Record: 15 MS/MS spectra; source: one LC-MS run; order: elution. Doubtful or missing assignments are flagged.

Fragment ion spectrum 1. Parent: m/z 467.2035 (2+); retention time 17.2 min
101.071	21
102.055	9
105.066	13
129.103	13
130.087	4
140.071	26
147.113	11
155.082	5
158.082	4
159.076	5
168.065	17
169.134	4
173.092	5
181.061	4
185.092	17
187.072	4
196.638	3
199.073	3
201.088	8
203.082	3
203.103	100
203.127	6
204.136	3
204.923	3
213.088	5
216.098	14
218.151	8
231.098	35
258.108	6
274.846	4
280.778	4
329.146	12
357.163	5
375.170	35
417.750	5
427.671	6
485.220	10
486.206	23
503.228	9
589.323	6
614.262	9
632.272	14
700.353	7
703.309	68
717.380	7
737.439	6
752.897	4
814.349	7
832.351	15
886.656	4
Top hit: TEAEQC[+125.0477]K (confidence 0.90)
Matched peaks:
147.113 → y1
375.170 → y2
503.228 → y3
632.272 → y4
703.309 → y5
832.351 → y6
231.098 → b2
129.103 → y1-18
130.087 → y1-17
485.220 → y3-18
486.206 → y3-17
614.262 → y4-18
213.088 → b2-18
203.103 → a2
173.092 → int. EA-28
201.088 → int. EA
258.108 → int. EQ
329.146 → int. AEQ
101.071 → immonium Q
102.055 → immonium E

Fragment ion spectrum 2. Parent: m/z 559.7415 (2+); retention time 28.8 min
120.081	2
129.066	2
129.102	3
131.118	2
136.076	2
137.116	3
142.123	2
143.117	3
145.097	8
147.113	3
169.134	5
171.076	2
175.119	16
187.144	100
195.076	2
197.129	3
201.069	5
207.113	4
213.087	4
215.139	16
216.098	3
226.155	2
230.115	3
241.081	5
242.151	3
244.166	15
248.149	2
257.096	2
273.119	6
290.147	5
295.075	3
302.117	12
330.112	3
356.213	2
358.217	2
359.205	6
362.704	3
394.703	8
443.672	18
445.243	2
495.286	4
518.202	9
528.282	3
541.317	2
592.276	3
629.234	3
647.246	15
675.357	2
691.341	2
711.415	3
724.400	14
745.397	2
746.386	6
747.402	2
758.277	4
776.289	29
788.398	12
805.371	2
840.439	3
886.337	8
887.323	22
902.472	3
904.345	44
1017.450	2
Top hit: TLQEEC[+125.0477]DR (confidence 0.90)
Matched peaks:
175.119 → y1
290.147 → y2
518.202 → y3
647.246 → y4
776.289 → y5
904.345 → y6
215.139 → b2
273.119 → y2-17
629.234 → y4-18
758.277 → y5-18
886.337 → y6-18
887.323 → y6-17
443.672 → y6-18^2+
197.129 → b2-18
187.144 → a2
242.151 → int. LQ

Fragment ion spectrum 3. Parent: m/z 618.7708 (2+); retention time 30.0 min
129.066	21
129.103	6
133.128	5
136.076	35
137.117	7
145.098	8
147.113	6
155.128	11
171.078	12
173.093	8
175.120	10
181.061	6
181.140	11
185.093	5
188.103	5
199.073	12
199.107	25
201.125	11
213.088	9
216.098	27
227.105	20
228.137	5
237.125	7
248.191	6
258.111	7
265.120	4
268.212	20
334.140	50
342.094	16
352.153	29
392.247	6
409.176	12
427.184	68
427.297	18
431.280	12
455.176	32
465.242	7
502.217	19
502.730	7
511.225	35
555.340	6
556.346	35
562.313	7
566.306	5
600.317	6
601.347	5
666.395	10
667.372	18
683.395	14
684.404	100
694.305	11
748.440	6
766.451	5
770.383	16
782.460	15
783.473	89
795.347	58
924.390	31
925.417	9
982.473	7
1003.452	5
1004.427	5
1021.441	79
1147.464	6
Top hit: TNPETC[+125.0477]YQR (confidence 0.90)
Matched peaks:
175.120 → y1
694.305 → y4
795.347 → y5
924.390 → y6
1021.441 → y7
511.225 → y7^2+
216.098 → b2
502.217 → y7-18^2+
199.073 → b2-17
188.103 → a2
136.076 → immonium Y

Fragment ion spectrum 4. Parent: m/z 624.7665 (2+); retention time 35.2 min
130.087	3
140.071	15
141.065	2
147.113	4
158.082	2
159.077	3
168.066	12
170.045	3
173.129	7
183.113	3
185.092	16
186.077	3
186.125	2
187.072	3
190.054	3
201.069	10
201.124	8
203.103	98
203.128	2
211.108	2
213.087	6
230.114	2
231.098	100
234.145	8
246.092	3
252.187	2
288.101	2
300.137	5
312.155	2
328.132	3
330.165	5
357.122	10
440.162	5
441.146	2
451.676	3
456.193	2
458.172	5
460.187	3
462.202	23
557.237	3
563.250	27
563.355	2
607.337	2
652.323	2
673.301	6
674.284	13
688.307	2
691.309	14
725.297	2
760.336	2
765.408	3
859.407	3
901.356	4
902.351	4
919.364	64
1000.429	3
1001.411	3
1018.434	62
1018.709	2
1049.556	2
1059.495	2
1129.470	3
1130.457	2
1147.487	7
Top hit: TEVC[+125.0477]QTC[+125.0477]SK (confidence 0.90)
Matched peaks:
147.113 → y1
234.145 → y2
462.202 → y3
563.250 → y4
691.309 → y5
919.364 → y6
460.187 → y6^2+
1018.434 → y7
1147.487 → y8
231.098 → b2
330.165 → b3
130.087 → y1-17
673.301 → y5-18
674.284 → y5-17
901.356 → y6-18
451.676 → y6-17^2+
1000.429 → y7-18
1001.411 → y7-17
1129.470 → y8-18
1130.457 → y8-17
213.087 → b2-18
312.155 → b3-18
203.103 → a2
230.114 → int. QT
300.137 → int. VC[+125.0477]-28
328.132 → int. VC[+125.0477]
357.122 → int. C[+125.0477]Q
440.162 → int. C[+125.0477]QT-18
456.193 → int. VC[+125.0477]Q
458.172 → int. C[+125.0477]QT
557.237 → int. VC[+125.0477]QT
902.351 → y6-18 iso1

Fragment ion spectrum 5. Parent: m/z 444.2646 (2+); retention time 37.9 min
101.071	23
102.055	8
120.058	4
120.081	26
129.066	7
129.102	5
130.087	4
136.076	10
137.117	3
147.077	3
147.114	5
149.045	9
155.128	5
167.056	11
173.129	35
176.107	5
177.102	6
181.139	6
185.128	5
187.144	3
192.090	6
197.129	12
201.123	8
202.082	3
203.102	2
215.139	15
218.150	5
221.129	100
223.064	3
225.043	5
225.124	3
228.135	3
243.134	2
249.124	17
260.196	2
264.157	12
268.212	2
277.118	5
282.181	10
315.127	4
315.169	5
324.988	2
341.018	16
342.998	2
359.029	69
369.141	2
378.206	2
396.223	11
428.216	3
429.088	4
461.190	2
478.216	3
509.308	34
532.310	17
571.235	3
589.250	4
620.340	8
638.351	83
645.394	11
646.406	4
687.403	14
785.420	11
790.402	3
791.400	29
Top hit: TVGEQLLK (confidence 0.55) or EIISNLAK (confidence 0.10)
The fragments do not clearly separate these candidates.
Matched peaks under the best match:
147.114 → y1
260.196 → y2
687.403 → y6
201.123 → b2
129.102 → y1-18
130.087 → y1-17
173.129 → a2
101.071 → immonium Q
102.055 → immonium E

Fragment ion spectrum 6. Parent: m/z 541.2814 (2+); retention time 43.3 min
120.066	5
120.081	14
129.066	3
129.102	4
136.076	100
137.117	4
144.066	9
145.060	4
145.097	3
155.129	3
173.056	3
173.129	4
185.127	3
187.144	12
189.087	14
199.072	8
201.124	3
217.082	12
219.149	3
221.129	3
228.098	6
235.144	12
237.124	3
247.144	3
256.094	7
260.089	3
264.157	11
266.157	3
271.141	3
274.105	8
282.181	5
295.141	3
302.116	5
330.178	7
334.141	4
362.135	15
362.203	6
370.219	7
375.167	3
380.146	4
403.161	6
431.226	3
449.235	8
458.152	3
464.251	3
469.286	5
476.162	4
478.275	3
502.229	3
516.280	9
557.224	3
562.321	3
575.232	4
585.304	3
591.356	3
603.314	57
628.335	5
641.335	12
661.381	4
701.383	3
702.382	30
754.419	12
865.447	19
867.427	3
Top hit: DGTFVISK(+114.04)T (confidence 0.90)
Calculated monoisotopic mass: 1080.5451 Da; Error: +2.9 ppm; Bond coverage: 7 of 8; Residues the ladder does not order: D1-G2
Matched peaks:
120.066 → y1
362.203 → y2
449.235 → y3
562.321 → y4
661.381 → y5
173.056 → b2
274.105 → b3
431.226 → y3-18
256.094 → b3-18
403.161 → b4-18
502.229 → b5-18
145.060 → a2
120.081 → immonium F

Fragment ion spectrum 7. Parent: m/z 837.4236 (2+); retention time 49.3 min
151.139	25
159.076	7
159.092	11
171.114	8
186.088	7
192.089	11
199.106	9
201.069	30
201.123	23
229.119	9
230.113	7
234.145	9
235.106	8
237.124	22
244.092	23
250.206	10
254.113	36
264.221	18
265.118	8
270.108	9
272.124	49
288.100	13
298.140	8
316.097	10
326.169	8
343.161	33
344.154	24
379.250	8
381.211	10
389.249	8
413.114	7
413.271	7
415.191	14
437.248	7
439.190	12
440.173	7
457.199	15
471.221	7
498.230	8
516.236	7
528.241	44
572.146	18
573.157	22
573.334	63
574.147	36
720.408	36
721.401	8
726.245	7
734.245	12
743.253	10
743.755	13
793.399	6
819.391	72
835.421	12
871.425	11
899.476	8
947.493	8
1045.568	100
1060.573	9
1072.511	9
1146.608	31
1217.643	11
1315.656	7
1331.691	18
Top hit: (+42.01)-ATGANATPLDFPSK(+114.04)K (confidence 0.70) or (+42.01)-ATGANATPLDFPSKK(+114.04) (confidence 0.20)
Too few site-determining ions to place the modification firmly.
Matched peaks under the best match:
389.249 → y2
573.334 → y4
720.408 → y5
835.421 → y6
1045.568 → y8
1146.608 → y9
1217.643 → y10
1331.691 → y11
272.124 → b3
343.161 → b4
457.199 → b5
528.241 → b6
254.113 → b3-18
439.190 → b5-18
440.173 → b5-17
159.076 → int. TG
171.114 → int. TP-28
186.088 → int. AN
199.106 → int. TP
201.123 → int. LD-28
229.119 → int. LD
230.113 → int. TGA
326.169 → int. PLD
344.154 → int. TGAN

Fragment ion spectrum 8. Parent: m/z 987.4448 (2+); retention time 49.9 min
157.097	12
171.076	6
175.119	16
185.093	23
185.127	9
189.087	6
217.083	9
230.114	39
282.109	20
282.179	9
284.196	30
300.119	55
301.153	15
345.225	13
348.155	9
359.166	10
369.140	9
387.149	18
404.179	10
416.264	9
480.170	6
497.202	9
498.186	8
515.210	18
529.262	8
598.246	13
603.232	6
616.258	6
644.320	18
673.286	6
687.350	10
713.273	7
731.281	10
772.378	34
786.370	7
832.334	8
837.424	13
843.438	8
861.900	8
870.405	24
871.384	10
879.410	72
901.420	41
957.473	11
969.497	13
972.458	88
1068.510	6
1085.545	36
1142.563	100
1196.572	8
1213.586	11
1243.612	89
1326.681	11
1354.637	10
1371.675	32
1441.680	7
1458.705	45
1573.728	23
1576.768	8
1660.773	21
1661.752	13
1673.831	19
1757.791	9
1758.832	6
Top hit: TDPSDSQTGLAEQC[+125.0477]AGIR (confidence 0.90)
Matched peaks:
175.119 → y1
345.225 → y3
416.264 → y4
644.320 → y5
772.378 → y6
901.420 → y7
972.458 → y8
1085.545 → y9
1142.563 → y10
1243.612 → y11
1371.675 → y12
1458.705 → y13
1573.728 → y14
1660.773 → y15
879.410 → y16^2+
217.083 → b2
603.232 → b6
731.281 → b7
832.334 → b8
1068.510 → y9-17
1354.637 → y12-17
1441.680 → y13-17
870.405 → y16-18^2+
498.186 → b5-18
713.273 → b7-18
189.087 → a2
157.097 → int. PS-28
185.093 → int. PS
185.127 → int. LA
230.114 → int. QT
282.109 → int. DPS-18
300.119 → int. DPS
387.149 → int. PSDS
515.210 → int. PSDSQ
616.258 → int. PSDSQT

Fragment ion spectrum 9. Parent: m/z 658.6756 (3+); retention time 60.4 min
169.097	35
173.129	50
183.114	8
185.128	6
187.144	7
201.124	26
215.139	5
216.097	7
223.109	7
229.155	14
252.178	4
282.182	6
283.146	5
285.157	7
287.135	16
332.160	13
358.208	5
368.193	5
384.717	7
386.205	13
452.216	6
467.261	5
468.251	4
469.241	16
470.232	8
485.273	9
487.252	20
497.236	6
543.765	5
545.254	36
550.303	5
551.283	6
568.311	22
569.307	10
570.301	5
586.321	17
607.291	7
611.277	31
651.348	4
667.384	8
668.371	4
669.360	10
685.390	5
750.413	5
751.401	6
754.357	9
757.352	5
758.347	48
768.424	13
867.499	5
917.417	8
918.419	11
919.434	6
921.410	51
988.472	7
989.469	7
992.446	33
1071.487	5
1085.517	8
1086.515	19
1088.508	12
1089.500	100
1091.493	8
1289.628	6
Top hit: EISLKNLSSDEATNPISR (confidence 0.60)
Matched peaks:
586.321 → y5
1089.500 → y10
545.254 → y10^2+
1289.628 → y12
358.208 → y3-17
568.311 → y5-18
669.360 → y6-18
1071.487 → y10-18
215.139 → a2

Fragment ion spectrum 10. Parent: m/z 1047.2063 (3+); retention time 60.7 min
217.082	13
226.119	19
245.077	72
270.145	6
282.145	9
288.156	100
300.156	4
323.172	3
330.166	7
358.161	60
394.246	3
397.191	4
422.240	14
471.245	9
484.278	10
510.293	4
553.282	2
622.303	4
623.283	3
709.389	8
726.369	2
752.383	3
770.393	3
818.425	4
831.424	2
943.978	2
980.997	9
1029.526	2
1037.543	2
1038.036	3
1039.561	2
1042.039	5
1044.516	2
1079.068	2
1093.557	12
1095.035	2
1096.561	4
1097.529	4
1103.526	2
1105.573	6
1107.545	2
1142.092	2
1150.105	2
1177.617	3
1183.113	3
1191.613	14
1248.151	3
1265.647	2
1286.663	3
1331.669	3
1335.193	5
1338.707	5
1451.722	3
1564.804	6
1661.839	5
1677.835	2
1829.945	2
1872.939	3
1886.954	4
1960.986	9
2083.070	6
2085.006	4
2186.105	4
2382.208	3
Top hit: DEILPTTPISEQK(+114.04)GGKPEPPAMPQPVPTA (confidence 0.50) or DEILPTTPISEQKGGK(+114.04)PEPPAMPQPVPTA (confidence 0.40)
Too few site-determining ions to place the modification firmly.
Matched peaks under the best match:
288.156 → y3
484.278 → y5
709.389 → y7
1105.573 → y11
1331.669 → y13
1286.663 → y24^2+
1335.193 → y25^2+
245.077 → b2
358.161 → b3
471.245 → b4
770.393 → b7
270.145 → y3-18
752.383 → b7-18
217.082 → a2
330.166 → a3
226.119 → int. PQ
282.145 → int. PTT-18
300.156 → int. PTT
323.172 → int. PQP
397.191 → int. PPAM
422.240 → int. PQPV
510.293 → int. PTTPI
622.303 → int. PPAMPQ
623.283 → int. PEPPAM

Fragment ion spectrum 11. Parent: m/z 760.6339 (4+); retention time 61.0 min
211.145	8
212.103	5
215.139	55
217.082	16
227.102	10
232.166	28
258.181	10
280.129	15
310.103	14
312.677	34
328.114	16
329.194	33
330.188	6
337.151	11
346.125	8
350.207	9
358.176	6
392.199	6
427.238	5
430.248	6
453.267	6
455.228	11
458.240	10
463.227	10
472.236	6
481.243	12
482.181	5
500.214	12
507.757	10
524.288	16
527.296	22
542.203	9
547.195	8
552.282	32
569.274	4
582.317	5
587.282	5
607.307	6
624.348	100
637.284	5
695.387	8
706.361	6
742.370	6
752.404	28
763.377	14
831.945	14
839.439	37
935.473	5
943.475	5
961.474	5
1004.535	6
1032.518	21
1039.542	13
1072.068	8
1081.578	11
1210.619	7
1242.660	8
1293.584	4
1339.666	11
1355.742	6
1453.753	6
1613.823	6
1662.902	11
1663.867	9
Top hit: (+42.01)-SSEPPPPYPGGPTAPLLEEK(+114.04)SGAPPTPGR (confidence 0.99)
Calculated monoisotopic mass: 3038.4985 Da; Error: +2.6 ppm; Bond coverage: 14 of 28; Residues the ladder does not order: S1-S2, P7-Y8, P9-A14, P15-L17, P25-T26, P27-R29
Matched peaks:
329.194 → y3
527.296 → y5
624.348 → y6
312.677 → y6^2+
695.387 → y7
752.404 → y8
839.439 → y9
1081.578 → y10
1210.619 → y11
1339.666 → y12
831.945 → y15^2+
1072.068 → y21^2+
217.082 → b2
346.125 → b3
637.284 → b6
328.114 → b3-18
211.145 → int. PL
212.103 → int. PGG
227.102 → int. EP
358.176 → int. PPY
455.228 → int. PPPY
458.240 → int. K(+114.04)SGA
481.243 → int. PGGPTA
552.282 → int. PPPPY
569.274 → int. PPYPGG
582.317 → int. PLLEE

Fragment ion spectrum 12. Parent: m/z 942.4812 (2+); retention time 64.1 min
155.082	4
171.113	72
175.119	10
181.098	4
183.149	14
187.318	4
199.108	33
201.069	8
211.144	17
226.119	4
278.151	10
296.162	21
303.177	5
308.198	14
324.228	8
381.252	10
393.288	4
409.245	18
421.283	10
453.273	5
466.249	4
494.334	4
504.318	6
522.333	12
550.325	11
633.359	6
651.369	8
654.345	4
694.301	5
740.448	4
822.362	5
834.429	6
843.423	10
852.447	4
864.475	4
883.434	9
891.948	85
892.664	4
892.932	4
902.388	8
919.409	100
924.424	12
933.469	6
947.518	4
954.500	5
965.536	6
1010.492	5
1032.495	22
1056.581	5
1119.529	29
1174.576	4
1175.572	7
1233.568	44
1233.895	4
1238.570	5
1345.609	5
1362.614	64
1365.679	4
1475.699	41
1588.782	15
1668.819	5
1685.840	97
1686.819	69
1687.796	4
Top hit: TPPLLENSLPQC[+125.0477]YQR (confidence 0.90)
Matched peaks:
175.119 → y1
303.177 → y2
466.249 → y3
694.301 → y4
822.362 → y5
919.409 → y6
1032.495 → y7
1119.529 → y8
1233.568 → y9
1362.614 → y10
1475.699 → y11
1588.782 → y12
1685.840 → y13
843.423 → y13^2+
891.948 → y14^2+
199.108 → b2
296.162 → b3
409.245 → b4
522.333 → b5
651.369 → b6
852.447 → b8
965.536 → b9
902.388 → y6-17
1668.819 → y13-17
883.434 → y14-17^2+
181.098 → b2-18
278.151 → b3-18
504.318 → b5-18
633.359 → b6-18
834.429 → b8-18
947.518 → b9-18
171.113 → a2
381.252 → a4
494.334 → a5
933.469 → prec-18^2+
183.149 → int. PL-28
211.144 → int. PL
226.119 → int. PQ
308.198 → int. PPL
324.228 → int. PLL
421.283 → int. PPLL
453.273 → int. PLLE
550.325 → int. PPLLE
654.345 → int. PLLENS

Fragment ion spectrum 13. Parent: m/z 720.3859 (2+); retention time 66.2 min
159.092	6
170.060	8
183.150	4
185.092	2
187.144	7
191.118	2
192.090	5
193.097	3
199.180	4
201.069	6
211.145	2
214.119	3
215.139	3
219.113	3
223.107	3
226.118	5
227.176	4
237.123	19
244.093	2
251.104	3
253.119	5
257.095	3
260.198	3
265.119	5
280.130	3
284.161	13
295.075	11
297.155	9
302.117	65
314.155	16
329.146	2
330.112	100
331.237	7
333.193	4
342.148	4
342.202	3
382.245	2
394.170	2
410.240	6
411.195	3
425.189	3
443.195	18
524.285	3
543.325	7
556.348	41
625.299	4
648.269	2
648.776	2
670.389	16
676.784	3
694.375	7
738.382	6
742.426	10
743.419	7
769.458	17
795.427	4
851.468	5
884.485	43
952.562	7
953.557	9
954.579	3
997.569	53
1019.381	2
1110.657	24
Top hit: TC[+125.0477]ILDVNPQALK (confidence 0.90)
Matched peaks:
260.198 → y2
331.237 → y3
556.348 → y5
670.389 → y6
769.458 → y7
884.485 → y8
997.569 → y9
1110.657 → y10
330.112 → b2
443.195 → b3
425.189 → b3-18
302.117 → a2
199.180 → int. IL-28
214.119 → int. VN
226.118 → int. PQ
227.176 → int. IL
297.155 → int. PQA
314.155 → int. C[+125.0477]I-28
329.146 → int. DVN
342.148 → int. C[+125.0477]I
342.202 → int. ILD
410.240 → int. PQAL

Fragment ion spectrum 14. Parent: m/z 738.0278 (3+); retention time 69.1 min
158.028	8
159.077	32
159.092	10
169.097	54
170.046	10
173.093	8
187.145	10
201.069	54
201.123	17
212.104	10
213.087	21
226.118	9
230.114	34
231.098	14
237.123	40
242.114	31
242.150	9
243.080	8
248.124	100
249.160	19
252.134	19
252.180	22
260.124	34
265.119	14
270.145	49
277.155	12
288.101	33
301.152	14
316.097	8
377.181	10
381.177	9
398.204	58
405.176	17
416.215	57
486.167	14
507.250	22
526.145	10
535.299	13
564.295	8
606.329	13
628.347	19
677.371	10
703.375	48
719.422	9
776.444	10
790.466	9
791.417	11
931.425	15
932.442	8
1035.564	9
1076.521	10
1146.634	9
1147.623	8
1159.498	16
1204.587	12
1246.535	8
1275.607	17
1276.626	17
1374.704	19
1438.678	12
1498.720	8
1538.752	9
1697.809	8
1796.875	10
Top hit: SATYC[+125.0477]EQLLQHVQAVPATQ (confidence 0.90)
Matched peaks:
248.124 → y2
416.215 → y4
159.077 → b2
260.124 → b3
1498.720 → b12
1697.809 → b14
1796.875 → b15
230.114 → y2-18
231.098 → y2-17
301.152 → y3-18
398.204 → y4-18
242.114 → b3-18
405.176 → b4-18
252.134 → int. PAT-18
270.145 → int. PAT
486.167 → int. C[+125.0477]EQ

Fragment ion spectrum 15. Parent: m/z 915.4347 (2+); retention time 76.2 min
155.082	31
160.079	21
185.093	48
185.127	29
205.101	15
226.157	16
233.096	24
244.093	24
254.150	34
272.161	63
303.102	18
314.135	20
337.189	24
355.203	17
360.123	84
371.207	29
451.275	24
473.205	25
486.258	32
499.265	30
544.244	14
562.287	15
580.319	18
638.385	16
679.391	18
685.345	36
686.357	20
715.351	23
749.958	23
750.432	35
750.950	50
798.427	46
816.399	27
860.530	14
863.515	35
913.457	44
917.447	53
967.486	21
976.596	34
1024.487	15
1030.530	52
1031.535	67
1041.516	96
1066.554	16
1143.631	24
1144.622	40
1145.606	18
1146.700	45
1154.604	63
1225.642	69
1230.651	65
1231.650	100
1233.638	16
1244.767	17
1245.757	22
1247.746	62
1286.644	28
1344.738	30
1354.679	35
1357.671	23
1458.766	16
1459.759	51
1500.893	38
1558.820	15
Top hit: (+42.01)-MEGLAGYVYK(+114.04)AASEGK (confidence 0.65) or (+42.01)-MEGLAGYVYKAASEGK(+114.04) (confidence 0.20)
Too few site-determining ions to place the modification firmly.
Matched peaks under the best match:
562.287 → y6
967.486 → y8
1066.554 → y9
1286.644 → y11
1357.671 → y12
303.102 → b2
360.123 → b3
473.205 → b4
544.244 → b5

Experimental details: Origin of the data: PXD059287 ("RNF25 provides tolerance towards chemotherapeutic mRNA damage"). Species: Homo sapiens. The study asks how cells tolerate RNA damage caused by the chemotherapeutic nucleoside analogue azacytidine, and identifies RNF25 as a resistance factor and GCN1/GCN2 as mediators of the integrated stress response. Triple-SILAC-labelled HAP1 cells of different genotypes (control AAVS, RNF25, GCN1 or GCN2 knockout) were treated with cytidine or azacytidine for 4 hours. Labels were pooled, and ubiquitylome (diGly) and phosphoproteome enrichments were analysed. Conditions of this sample: strain: HAP1; material: cells; dose: 5 µM; time: 4 hours; extract: diGly (ubiquitin remnant) peptide enrichment. Protease: trypsin. Mass spectrometer: Q Exactive Plus. Fragmentation method: HCD.